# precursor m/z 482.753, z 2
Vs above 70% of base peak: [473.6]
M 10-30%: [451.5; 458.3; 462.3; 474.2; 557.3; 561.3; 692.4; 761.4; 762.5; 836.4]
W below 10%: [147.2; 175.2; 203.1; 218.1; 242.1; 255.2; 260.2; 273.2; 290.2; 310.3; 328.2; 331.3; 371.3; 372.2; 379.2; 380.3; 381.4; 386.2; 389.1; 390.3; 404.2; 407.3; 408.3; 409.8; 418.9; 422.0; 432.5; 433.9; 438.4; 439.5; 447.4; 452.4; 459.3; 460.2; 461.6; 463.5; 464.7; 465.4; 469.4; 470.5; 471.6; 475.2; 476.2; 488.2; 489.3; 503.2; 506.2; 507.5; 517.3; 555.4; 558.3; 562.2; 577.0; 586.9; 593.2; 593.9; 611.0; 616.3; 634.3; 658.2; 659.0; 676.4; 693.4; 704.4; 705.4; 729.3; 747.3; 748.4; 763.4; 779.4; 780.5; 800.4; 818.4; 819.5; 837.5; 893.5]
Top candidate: AGGSMVMLAK (99%)
Modifications: none
Elemental formula: C40H73N11O12S2
Theoretical neutral mass: 963.4882 Da
Cleavages seen: 8 of 9
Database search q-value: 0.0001
Order taken from the database: A9-K10
Peak identities: 218.1 (y2) | 255.2 (b4-H2O) | 273.2 (b4) | 331.3 (y3) | 386.2 (b5-H2O) | 404.2 (b5) | 462.3 (y4) | 463.5 (y4 isotope) | 473.6 (precursor-H2O 2+) | 503.2 (b6) | 561.3 (y5) | 562.2 (y5 isotope) | 634.3 (b7) | 692.4 (y6) | 693.4 (y6 isotope) | 729.3 (b8-H2O) | 747.3 (b8) | 748.4 (b8 isotope) | 761.4 (y7-H2O) | 762.5 (y7-H2O isotope) | 779.4 (y7) | 780.5 (y7 isotope) | 836.4 (y8) | 837.5 (y8 isotope) | 893.5 (y9)

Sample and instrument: organism=Magallana gigas. Conditions of this sample: material: gill mitochondria; extract: phosphoprotein-enriched mitochondrial proteins. Proteins were digested with trypsin. Fragment masses are of low resolution, good to about 0.5 m/z.